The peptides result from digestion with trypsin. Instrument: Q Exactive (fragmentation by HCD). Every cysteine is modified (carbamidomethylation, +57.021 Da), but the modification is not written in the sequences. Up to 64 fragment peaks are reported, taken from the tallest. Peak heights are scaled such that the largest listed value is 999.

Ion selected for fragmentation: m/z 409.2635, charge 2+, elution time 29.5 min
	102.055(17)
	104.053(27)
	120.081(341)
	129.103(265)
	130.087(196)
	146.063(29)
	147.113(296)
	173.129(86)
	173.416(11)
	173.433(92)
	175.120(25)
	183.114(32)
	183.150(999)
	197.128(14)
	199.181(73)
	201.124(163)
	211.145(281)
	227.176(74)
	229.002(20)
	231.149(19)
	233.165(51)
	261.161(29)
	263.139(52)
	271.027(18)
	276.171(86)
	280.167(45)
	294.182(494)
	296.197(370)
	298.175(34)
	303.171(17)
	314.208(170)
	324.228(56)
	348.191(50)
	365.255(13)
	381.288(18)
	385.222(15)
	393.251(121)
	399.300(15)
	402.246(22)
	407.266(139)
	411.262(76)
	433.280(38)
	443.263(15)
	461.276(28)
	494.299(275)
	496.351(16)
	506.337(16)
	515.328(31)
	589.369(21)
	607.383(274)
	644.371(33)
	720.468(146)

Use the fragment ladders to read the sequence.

The precursor m/z of 409.2635 at charge 2+ translates to a neutral mass of 816.512 Da.

y series, C-terminal end first, starting from the mass of water plus a proton (19.018):
y1 147.113: +128.095 = K
y2 294.182: +147.069 = F
y3 407.266: +113.084 = L/I
y4 494.299: +87.033 = S
y5 607.383: +113.084 = L/I
y6 720.468: +113.085 = L/I
From the end of the y ladder to the whole peptide (MH+): 97.05 = P

b ladder, read from the N-terminal end, beginning with a proton (1.007):
b2 211.145: +210.138 = possibly L/I + P (order not shown)
b3 324.228: +113.083 = L/I
b4 411.262: +87.034 = S
Interval from the last b ion to the full peptide (MH+ less H2O): 388.25 = a stretch of undetermined residues

The match is the peptide PIISLFK. Its calculated mass is 816.511 Da. The mass differences alone cannot distinguish L from I.

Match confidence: confident
Marked peaks:
* 183.150 = a2
* 294.182 = y2
* 296.197 = IIS-H2O internal
* 120.081 = immonium F
* 147.113 = y1
* 211.145 = b2
* 494.299 = y4
* 607.383 = y5
* 129.103 = y1-H2O
* 130.087 = y1-NH3
* 314.208 = IIS internal
* 201.124 = IS internal
* 720.468 = y6
* 407.266 = y3
* 393.251 = b4-H2O
* 173.129 = IS-CO internal
* 276.171 = y2-H2O
* 411.262 = b4
* 227.176 = II internal
* 199.181 = II-CO internal
* 324.228 = b3
* 233.165 = LF-CO internal
* 348.191 = SLF internal
* 183.114 = IS-H2O internal
* 261.161 = LF internal
* 461.276 = ISLF internal
* 589.369 = y5-H2O
* 506.337 = b5-H2O